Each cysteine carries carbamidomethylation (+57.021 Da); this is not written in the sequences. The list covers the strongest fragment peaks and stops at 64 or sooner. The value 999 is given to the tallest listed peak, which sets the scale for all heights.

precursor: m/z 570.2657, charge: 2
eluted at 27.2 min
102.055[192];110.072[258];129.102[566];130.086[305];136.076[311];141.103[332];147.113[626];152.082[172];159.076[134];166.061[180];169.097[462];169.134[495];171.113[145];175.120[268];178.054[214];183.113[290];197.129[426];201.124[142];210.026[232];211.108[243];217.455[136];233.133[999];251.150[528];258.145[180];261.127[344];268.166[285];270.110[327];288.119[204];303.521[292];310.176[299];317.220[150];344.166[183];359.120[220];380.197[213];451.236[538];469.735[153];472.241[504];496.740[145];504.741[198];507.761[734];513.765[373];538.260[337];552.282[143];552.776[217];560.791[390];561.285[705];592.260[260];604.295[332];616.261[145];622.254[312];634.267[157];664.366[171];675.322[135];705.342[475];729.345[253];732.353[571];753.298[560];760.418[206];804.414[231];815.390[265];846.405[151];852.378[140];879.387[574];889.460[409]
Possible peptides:
#1 M(ox)LM(ox)GAGDDAVK: high
Modified residues: oxidation on M1 and oxidation on M3 | Precursor mass error: +14.9 ppm | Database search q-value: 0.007
Identified fragments: 129.102: y1-H2O | 130.086: y1-NH3 | 147.113: y1 | 197.129: b2-CH4SO | 233.133: a2 | 261.127: b2 | 317.220: y3 | 344.166: b3-CH4SO | 359.120: internal-AGDD | 496.740: y10^2 | 538.260: parent-CH4SO^2 | 604.295: y6 | 732.353: y8 | 815.390: y9-CH4SO | 879.387: y9

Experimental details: The sample under study is from Cohnella sp. Experimental condition: strain: 56 VKM B-36720; genome: JAZDQE000000000; material: culture supernatant (secretome); extract: in-gel tryptic digest. The proteins underwent trypsin digestion. The instrument in this experiment was Q Exactive HF; ions were fragmented by HCD.